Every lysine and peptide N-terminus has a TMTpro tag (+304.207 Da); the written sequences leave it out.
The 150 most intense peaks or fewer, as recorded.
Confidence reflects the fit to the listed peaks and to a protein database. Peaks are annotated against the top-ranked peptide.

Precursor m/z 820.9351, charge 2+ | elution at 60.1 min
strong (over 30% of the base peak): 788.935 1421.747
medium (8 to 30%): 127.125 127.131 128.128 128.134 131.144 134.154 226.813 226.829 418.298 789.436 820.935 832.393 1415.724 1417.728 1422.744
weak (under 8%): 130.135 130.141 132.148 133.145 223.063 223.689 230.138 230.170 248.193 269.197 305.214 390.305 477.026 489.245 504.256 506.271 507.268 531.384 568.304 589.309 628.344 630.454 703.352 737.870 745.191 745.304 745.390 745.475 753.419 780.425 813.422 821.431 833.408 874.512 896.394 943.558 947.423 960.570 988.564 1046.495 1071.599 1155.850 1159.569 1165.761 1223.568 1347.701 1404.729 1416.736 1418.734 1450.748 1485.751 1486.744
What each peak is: 506.27 = y4, 896.39 = y7, 1223.57 = y10, 418.30 = b1, 531.38 = b2, 630.45 = b3, 745.48 = b4, 874.51 = b5, 988.56 = b6, 489.25 = y4-NH3, 589.31 = y5-CH4SO, 703.35 = y6-CH4SO, 832.39 = y7-CH4SO, 947.42 = y8-CH4SO, 1046.50 = y9-CH4SO, 1159.57 = y10-CH4SO, 1071.60 = b7-CH4SO, 390.31 = a1, 960.57 = a6, 788.94 = precursor-CH4SO++, 820.94 = precursor++, 305.21 = tag ion, 127.13 = tag reporter, 127.13 = tag reporter, 128.13 = tag reporter, 128.13 = tag reporter, 130.14 = tag reporter, 130.14 = tag reporter, 131.14 = tag reporter, 132.15 = tag reporter, 133.15 = tag reporter, 134.15 = tag reporter, 789.44 = precursor-CH4SO++ isotope, 821.43 = precursor++ isotope
Possible peptides:
* ILVDENM(+15.99)PYAR, 99%
Error: -0.5 ppm
Explained intensity: 67%
Cleavages seen: 7 of 10
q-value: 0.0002
Order taken from the database: P8-R11

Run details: Proteolysis: trypsin. Instrument for these spectra: Orbitrap Fusion Lumos.